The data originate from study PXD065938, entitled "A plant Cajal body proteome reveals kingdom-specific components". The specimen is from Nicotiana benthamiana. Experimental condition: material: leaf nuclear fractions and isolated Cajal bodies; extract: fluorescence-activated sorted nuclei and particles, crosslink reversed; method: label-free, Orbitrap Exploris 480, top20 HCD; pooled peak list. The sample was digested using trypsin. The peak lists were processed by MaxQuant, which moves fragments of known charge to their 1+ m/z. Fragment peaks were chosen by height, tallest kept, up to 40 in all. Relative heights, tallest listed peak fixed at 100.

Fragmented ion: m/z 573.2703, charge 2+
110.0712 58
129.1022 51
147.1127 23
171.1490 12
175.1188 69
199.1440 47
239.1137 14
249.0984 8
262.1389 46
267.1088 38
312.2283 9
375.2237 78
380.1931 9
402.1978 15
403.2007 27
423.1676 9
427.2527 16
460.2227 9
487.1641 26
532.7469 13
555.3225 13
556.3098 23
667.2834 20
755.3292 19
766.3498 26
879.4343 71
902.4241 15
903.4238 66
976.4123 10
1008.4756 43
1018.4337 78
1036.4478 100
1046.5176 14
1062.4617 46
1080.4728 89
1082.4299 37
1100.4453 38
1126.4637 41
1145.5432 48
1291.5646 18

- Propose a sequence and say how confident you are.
  HEIVGC(+57.02)SSTR
Confidence: very strong

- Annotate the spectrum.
    110.07 imm(H)
  175.12 y1
  239.11 a2
  249.10 b2-H2O
  267.11 b2
  380.19 b3
  667.28 y6
  766.35 y7
  879.43 y8
  1008.48 y9
  1145.54 precursor